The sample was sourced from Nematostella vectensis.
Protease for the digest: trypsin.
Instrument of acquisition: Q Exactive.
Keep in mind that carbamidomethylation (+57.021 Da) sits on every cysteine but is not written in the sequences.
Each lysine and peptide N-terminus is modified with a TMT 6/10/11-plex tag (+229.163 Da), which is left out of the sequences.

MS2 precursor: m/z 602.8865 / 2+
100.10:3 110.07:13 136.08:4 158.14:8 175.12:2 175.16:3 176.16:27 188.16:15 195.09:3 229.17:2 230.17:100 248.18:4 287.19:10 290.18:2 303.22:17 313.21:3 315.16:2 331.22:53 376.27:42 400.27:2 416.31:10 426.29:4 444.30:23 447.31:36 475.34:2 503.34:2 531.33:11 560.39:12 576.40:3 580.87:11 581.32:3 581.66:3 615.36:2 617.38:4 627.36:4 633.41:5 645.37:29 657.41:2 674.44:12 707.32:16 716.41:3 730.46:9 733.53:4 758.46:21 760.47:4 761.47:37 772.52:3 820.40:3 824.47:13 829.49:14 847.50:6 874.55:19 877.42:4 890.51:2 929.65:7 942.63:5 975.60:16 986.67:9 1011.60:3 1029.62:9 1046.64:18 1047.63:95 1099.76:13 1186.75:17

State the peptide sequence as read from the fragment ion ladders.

Precursor record: m/z 602.8865 | charge 2+ | neutral mass 1203.758 Da.

y ladder, starting at 19.018 for water plus a proton, read from the C-terminus:
y1 376.27: +357.25 = K(+229.16)
y2 447.31: +71.04 = A
y3 560.39: +113.08 = L/I
y4 674.44: +114.05 = N
y5 761.47: +87.03 = S
y6 874.55: +113.08 = L/I
From the final y ion to the full peptide (MH+): 330.22 = T with the terminal +229.16

b fragments, read from the N-terminus, starting with one proton (1.007):
b1 331.22: +330.21 = T with the terminal +229.16
b2 444.30: +113.08 = L/I
b3 531.33: +87.03 = S
b4 645.37: +114.04 = N
b5 758.46: +113.09 = L/I
b6 829.49: +71.03 = A
Step from the final b ion to the whole peptide (MH+ - H2O): 357.27 = K(+229.16)

Matched to TISNIAK, 1203.759 Da calc. These steps cannot tell L from I.

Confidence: 99%
Peaks accounted for:
y1: 376.27
y2: 447.31
y3: 560.39
y4: 674.44
y5: 761.47
y6: 874.55
b1: 331.22
b2: 444.30
b3: 531.33
b4: 645.37
b5: 758.46
b6: 829.49
y4-17: 657.41
b2-18: 426.29
b4-18: 627.36
a1: 303.22
a2: 416.31
a3: 503.34
a4: 617.38
a5: 730.46
internal ISN: 315.16
tag ion: 230.17